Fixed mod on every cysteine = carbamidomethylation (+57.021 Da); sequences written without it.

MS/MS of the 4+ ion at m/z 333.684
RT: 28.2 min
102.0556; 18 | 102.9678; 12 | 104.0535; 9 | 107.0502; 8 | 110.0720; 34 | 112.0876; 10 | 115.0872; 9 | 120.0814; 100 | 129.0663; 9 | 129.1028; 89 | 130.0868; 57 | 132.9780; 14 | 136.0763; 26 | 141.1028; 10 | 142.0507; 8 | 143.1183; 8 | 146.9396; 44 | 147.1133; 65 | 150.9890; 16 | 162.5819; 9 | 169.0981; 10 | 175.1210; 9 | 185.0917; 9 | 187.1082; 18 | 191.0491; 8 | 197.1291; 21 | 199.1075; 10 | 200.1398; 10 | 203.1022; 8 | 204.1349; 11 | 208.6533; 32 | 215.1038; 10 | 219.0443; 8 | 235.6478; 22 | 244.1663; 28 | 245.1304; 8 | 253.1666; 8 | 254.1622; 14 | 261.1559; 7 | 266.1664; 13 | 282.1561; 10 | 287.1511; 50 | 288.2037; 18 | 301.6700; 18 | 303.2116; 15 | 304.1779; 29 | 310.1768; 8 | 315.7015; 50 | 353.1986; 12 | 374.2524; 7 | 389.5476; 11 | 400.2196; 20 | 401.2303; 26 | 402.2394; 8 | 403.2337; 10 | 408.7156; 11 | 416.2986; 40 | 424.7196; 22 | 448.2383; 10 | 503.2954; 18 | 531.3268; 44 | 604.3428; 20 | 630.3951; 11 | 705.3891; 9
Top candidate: FRPPETTERAK
P(correct): 0.99
Other candidates: none found
Elemental formula: C58H94N18O18
Monoisotopic mass: 1330.6993 Da
From protein: Importin-9 (IPO9, Q96P70)
Location: 96-106
Organism: Homo sapiens
Residues whose order the peaks leave open: F1-R2, P4-E5, R9-A10
Labelled peaks: E immonium (102.0556), R-NH3 immonium (112.0876), F immonium (120.0814), y1-H2O (129.1028), y1-NH3 (130.0868), y1 (147.1133), y2-H2O (200.1398), b2-NH3 (287.1511), b2 (304.1779), y6++ (353.1986), y3 (374.2524), b3 (401.2303), y7-H2O++ (408.7156), y4 (503.2954), y5 (604.3428), y6 (705.3891)

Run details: The specimen is from Homo sapiens. Experimental condition: method: Q Exactive, LC-MS/MS. Proteolysis was carried out with trypsin. Method used for fragmentation: HCD.